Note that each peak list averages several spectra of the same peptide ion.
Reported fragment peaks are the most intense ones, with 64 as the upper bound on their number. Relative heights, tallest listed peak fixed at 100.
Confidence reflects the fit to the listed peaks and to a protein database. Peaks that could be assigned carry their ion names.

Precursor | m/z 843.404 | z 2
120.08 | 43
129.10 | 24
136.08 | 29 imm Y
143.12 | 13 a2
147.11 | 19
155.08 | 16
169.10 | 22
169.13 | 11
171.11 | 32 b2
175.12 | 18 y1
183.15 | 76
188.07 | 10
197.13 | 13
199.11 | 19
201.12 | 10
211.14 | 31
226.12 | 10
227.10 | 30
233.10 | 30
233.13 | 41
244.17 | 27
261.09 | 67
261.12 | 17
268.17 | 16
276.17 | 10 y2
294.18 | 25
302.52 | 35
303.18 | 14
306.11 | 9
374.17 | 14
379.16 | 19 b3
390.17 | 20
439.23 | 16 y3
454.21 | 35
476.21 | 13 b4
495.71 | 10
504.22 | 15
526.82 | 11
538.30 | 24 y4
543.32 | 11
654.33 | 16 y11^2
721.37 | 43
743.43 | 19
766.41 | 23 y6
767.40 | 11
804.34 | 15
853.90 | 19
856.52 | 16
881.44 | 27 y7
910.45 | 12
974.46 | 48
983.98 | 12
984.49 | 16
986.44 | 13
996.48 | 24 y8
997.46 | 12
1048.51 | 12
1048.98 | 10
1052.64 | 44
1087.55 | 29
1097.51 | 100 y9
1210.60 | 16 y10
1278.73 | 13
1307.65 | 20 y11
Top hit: LGY(no2)PITDDLDVYTR - almost certain
Formula: C74H112N18O27

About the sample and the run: The sample comes from Escherichia coli. The fragmentation method was HCD.